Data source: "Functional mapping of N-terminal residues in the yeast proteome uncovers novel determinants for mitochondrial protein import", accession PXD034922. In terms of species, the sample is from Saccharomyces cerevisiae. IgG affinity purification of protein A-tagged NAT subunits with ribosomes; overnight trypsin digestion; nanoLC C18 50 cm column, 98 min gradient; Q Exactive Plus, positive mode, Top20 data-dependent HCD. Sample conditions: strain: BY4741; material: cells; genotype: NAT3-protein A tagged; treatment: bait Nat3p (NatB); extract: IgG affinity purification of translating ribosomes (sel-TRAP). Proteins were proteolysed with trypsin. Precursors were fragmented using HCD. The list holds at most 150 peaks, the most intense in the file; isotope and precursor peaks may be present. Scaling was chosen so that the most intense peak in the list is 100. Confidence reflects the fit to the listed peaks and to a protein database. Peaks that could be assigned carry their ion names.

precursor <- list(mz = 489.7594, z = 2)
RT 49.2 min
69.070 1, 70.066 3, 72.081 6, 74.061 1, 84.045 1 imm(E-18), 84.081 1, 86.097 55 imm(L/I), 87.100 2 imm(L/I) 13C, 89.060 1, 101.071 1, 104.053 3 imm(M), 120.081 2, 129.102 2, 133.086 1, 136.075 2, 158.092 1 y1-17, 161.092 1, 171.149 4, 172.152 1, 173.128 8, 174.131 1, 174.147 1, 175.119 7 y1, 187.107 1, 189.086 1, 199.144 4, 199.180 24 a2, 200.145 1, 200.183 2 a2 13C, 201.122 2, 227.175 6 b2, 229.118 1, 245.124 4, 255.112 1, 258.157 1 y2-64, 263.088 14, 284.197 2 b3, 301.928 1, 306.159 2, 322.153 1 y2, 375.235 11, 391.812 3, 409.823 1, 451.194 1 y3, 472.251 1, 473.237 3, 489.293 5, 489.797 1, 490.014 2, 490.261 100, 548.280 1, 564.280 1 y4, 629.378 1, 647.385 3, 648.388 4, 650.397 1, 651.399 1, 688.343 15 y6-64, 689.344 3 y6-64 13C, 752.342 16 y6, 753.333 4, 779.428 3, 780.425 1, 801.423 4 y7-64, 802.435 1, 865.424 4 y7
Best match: ILGMLEM[Oxidation]R (good); ILGM[Oxidation]LEMR (speculative)
Positional isomers that this scan does not fully resolve.
Modified residues: oxidation on M7 | Formula: C41H75N11O12S2 | Bond coverage: 7 of 7 | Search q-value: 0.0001 | Protein match: N-terminal acetyltransferase B complex subunit MDM20 (MDM20, Q12387) | Residues whose order the peaks leave open: none